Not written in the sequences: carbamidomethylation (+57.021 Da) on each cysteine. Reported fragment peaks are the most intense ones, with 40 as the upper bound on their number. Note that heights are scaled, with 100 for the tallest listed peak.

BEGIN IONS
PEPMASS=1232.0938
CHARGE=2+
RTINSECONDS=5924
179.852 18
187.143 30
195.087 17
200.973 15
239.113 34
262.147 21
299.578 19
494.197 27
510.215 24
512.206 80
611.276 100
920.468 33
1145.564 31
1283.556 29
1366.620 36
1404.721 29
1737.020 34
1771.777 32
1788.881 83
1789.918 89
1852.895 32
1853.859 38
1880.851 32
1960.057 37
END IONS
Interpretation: THGTDVPLVLM(+15.99)NSFNTDEDTLK
Estimated probability: 60%
Annotation: 239.113 (b2+), 494.197 (b5-H2O+), 512.206 (b5+), 611.276 (b6+), 920.468 (b9+), 1283.556 (y11+), 1788.881 (y16-CH4SO+), 1852.895 (y16+)

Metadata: Sample: Mytilus edulis. Enzymatic digestion was performed using trypsin. The peptides were measured on Q Exactive.